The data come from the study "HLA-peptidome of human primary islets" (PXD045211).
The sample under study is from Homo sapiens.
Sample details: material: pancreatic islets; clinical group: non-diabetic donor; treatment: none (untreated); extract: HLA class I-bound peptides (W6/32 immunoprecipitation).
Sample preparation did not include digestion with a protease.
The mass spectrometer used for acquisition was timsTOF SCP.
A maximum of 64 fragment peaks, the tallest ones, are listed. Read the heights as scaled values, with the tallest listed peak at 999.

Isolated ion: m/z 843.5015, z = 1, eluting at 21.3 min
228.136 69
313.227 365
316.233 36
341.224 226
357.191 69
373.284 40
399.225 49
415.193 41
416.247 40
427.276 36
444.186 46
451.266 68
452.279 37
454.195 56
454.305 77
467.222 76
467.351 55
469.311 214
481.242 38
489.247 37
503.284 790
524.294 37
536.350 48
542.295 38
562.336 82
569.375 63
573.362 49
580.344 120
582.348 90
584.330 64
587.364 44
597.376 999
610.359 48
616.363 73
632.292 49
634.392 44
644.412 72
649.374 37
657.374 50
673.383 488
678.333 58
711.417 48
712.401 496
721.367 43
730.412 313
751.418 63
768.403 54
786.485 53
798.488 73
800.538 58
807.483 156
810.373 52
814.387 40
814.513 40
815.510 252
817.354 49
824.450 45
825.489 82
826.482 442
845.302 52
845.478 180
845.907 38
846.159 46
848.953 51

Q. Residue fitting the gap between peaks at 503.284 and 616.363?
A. The separation is 113.079, consistent with leucine or isoleucine (L/I) at residue mass 113.084.

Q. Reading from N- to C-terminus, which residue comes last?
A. Leucine or isoleucine (L/I)

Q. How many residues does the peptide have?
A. The peptide is 8 residues long.

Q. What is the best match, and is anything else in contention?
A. GLGIKQDI 0.99

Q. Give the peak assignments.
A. {"b3": 228.136, "a4": 313.227, "b4": 341.224, "b5-NH3": 452.279, "b5": 469.311, "y4": 503.284, "a6": 569.375, "b6-NH3": 580.344, "b6": 597.376, "y5": 616.363, "y6": 673.383, "b7": 712.401, "y7": 786.485, "parent-H2O": 825.489, "parent-NH3": 826.482}